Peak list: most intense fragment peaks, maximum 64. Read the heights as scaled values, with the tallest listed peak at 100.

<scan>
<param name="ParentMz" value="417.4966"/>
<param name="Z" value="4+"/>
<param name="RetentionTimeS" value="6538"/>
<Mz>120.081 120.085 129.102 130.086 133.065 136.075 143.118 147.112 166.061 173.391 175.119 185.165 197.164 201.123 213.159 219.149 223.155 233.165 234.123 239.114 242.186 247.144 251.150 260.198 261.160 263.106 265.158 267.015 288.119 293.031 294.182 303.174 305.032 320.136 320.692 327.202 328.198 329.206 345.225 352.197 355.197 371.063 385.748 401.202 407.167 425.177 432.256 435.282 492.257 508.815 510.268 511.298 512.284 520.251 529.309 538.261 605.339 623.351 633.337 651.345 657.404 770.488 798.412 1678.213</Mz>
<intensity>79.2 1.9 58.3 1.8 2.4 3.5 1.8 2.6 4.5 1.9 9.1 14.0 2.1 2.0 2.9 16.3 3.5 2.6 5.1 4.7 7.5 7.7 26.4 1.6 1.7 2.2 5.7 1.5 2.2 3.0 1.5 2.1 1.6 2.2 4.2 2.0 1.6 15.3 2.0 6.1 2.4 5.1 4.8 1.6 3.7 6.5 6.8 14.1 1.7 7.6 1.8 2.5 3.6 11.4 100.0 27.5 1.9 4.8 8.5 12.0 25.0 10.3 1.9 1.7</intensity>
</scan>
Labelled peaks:
| m/z | ion |
|---|---|
| 120.08 | immonium F |
| 175.12 | y1 |
| 185.17 | internal VI-CO |
| 213.16 | internal VI |
| 219.15 | internal FV-CO |
| 223.16 | a2 |
| 233.17 | internal LF-CO |
| 239.11 | internal HT |
| 242.19 | internal IK |
| 247.14 | internal FV |
| 251.15 | b2 |
| 261.16 | internal LF |
| 265.16 | y5^2 |
| 288.12 | internal TAD |
| 320.69 | y6-NH3^2 |
| 328.20 | y3-NH3 |
| 329.21 | y6^2 |
| 345.23 | y3 |
| 352.20 | b3 |
| 355.20 | internal PSGL |
| 385.75 | y7^2 |
| 401.20 | internal TADL |
| 425.18 | internal HTAD |
| 432.26 | y4 |
| 435.28 | y8^2 |
| 508.82 | y9^2 |
| 510.27 | a5 |
| 511.30 | y5-H2O |
| 512.28 | y5-NH3 |
| 520.25 | b5-H2O |
| 529.31 | y5 |
| 538.26 | b5 |
| 623.35 | a6 |
| 633.34 | b6-H2O |
| 651.35 | b6 |
| 657.40 | y6 |
| 770.49 | y7 |
| 798.41 | b7 |
Proposed peptide: LHTADLFVIKPSGLR [99%]
Mods: none
Elemental formula: C77H127N21O20
Calculated mass: 1665.9566 Da
Bond coverage: 11 of 14
Neutral mass: 1665.957 Da

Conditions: Experimental condition: organism: human gut microbiota; material: fecal microbes (stool). For digestion, trypsin was used. The measurements used Orbitrap Fusion as the mass spectrometer and HCD for fragmentation.